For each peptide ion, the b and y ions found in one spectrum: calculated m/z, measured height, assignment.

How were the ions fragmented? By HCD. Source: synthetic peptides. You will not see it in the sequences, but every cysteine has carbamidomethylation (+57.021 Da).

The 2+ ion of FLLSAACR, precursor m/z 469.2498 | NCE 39
175.119,320 "y1"
261.160,360 "b2"
335.150,70 "y2"
406.187,140 "y3"
477.224,290 "y4"
564.256,989 "y5"
677.340,999 "y6"
790.424,100 "y7"

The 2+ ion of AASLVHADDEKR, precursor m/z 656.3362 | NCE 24
175.119,150 "y1"
303.214,170 "y2"
343.198,340 "b4"
432.257,110 "y3"
435.707,200 "y7++"
442.266,150 "b5"
485.241,150 "y8++"
579.325,140 "b6"
585.299,370 "y10++"
733.348,430 "y6"
870.406,999 "y7"
880.416,160 "b9"
969.475,190 "y8"
1009.458,370 "b10"
1137.553,180 "b11"

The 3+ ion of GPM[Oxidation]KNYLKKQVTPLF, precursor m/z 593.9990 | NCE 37
155.081,190 "b2"
166.086,999 "y1"
279.170,150 "y2"
302.117,100 "b3"
354.163,40 "b6++"
376.223,210 "y3"
410.705,10 "b7++"
430.212,90 "b4"
477.271,120 "y4"
538.800,30 "b9++"
544.255,70 "b5"
602.829,90 "b10++"
618.871,10 "y10++"
652.363,120 "b11++"
675.893,20 "y11++"
702.887,140 "b12++"
707.318,150 "b6"
751.413,10 "b13++"
820.402,80 "b7"
948.497,20 "b8"
960.588,10 "y8"

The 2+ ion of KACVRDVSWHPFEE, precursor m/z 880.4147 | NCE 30
148.060,10 "y1"
277.103,90 "y2"
424.171,110 "y3"
521.224,999 "y4"
551.777,20 "b9++"
615.340,30 "b5"
620.306,380 "b10++"
658.283,90 "y5"
668.833,120 "b11++"
730.366,80 "b6"
742.367,150 "b12++"
780.849,20 "y12++"
806.888,220 "b13++"
816.367,60 "y13++"
829.435,40 "b7"
844.362,10 "y6"
916.467,40 "b8"
931.394,20 "y7"
1030.463,20 "y8"
1102.546,170 "b9"
1239.605,649 "b10"

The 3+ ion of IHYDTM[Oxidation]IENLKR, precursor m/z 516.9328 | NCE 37
175.119,679 "y1"
208.653,20 "y3++"
251.150,939 "b2"
265.674,60 "y4++"
303.214,260 "y2"
315.648,20 "b5++"
330.195,40 "y5++"
386.737,70 "y6++"
389.165,40 "b6++"
414.214,160 "b3"
416.298,280 "y3"
460.255,50 "y7++"
510.779,90 "y8++"
529.241,120 "b4"
530.341,999 "y4"
568.292,50 "y9++"
630.288,220 "b5"
649.824,50 "y10++"
659.383,989 "y5"
718.354,20 "y11++"
772.468,490 "y6"
777.324,180 "b6"
890.408,20 "b7"
919.503,40 "y7"
1135.578,30 "y9"

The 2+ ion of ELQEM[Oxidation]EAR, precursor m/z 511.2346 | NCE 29
175.119,250 "y1"
243.134,110 "b2"
246.156,340 "y2"
261.621,30 "y4++"
371.193,90 "b3"
375.199,340 "y3"
390.171,290 "y6++"
446.713,100 "y7++"
522.234,529 "y4"
651.277,999 "y5"
779.335,639 "y6"

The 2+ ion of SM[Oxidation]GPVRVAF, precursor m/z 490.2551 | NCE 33
166.086,130 "y1"
235.075,160 "b2"
237.123,30 "y2"
292.096,40 "b3"
322.663,50 "b6++"
344.711,30 "y6++"
372.197,20 "b7++"
446.739,10 "y8++"
492.293,80 "y4"
591.361,20 "y5"
644.318,30 "b6"
688.414,190 "y6"
743.387,30 "b7"
745.436,999 "y7"
814.424,40 "b8"

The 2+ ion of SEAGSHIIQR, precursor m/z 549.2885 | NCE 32
175.119,320 "y1"
217.082,649 "b2"
288.119,130 "b3"
303.178,290 "y2"
333.706,450 "y5++"
377.222,160 "y6++"
405.733,340 "y7++"
416.262,619 "y3"
441.251,999 "y8++"
505.773,130 "y9++"
529.346,659 "y4"
569.231,150 "b6"
666.405,440 "y5"
682.315,160 "b7"
753.437,250 "y6"
795.400,50 "b8"
810.458,639 "y7"
881.495,729 "y8"

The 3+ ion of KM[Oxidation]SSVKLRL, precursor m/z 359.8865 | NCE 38
132.102,95 "y1"
265.195,36 "y4++"
276.138,24 "b2"
288.203,845 "y2"
314.729,36 "y5++"
358.245,36 "y6++"
363.170,24 "b3"
401.287,999 "y3"
401.761,83 "y7++"
450.202,24 "b4"
529.382,881 "y4"
628.450,178 "y5"
715.482,167 "y6"
802.515,83 "y7"

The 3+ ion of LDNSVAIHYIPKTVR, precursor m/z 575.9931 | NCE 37
175.119,180 "y1"
229.118,270 "b2"
274.187,40 "y2"
300.695,60 "y5++"
343.161,30 "b3"
375.235,70 "y3"
430.193,10 "b4"
503.330,40 "y4"
507.298,559 "y8++"
563.840,100 "y9++"
599.359,180 "y10++"
600.383,999 "y5"
648.893,90 "y11++"
692.409,80 "y12++"
713.467,470 "y6"
749.430,130 "y13++"
806.944,160 "y14++"
876.530,869 "y7"
1013.589,699 "y8"
1126.673,150 "y9"
1197.710,190 "y10"